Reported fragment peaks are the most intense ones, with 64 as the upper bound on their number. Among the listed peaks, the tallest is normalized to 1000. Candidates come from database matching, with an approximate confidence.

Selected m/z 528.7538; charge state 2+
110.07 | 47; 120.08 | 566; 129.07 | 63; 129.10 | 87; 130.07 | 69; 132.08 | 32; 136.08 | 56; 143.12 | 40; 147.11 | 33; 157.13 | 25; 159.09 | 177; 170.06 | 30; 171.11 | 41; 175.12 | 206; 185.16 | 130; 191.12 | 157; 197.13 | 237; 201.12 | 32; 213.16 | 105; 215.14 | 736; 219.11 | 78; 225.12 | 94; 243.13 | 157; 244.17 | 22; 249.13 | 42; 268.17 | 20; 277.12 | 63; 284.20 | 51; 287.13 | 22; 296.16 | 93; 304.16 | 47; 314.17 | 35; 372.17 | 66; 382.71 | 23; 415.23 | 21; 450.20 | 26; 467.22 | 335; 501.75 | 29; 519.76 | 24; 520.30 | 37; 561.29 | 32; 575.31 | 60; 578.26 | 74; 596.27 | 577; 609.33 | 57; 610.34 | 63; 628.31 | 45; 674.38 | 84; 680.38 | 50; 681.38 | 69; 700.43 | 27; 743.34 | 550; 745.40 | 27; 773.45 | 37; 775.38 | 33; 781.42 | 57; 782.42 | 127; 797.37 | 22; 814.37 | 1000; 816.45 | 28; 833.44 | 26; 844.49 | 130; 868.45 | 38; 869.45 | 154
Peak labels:
- y1, 175.12
- y2, 304.16
- y3, 467.22
- y4, 596.27
- y5, 743.34
- y5^2, 372.17
- y6, 814.37
- b2, 243.13
- b3, 314.17
- y2-17, 287.13
- y3-17, 450.20
- y4-18, 578.26
- b2-18, 225.12
- b3-18, 296.16
- a2, 215.14
- int. AF-28, 191.12
- int. AF, 219.11
- int. FE-28, 249.13
- int. FE, 277.12
- imm(F), 120.08
- imm(Y), 136.08
Possible sequences: {"EIAFEYER": "secure, 99%"}
Theoretical neutral mass: 1055.4924 Da; Mass error: +0.6 ppm; Measured neutral mass: 1055.493 Da; Order not shown by the fragments: E1-I2
Likely also present: LVAVVGAVGSGK (2+, m/z 528.82): y1 147.11, b2 213.16, b3 284.20, y7 575.31, y8 674.38, y9 773.45, y10 844.49

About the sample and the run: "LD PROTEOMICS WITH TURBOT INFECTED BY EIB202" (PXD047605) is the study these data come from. organism=Scophthalmus maximus. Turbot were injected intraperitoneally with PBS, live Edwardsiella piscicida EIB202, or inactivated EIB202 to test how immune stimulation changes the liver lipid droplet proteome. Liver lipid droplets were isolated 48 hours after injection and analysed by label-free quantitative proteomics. Experimental condition: material: liver lipid droplets; time: 48 hours post-injection; treatment: PBS injection (control). Cleaved with trypsin. For these measurements the instrument was Q Exactive HF and fragmentation was done by HCD.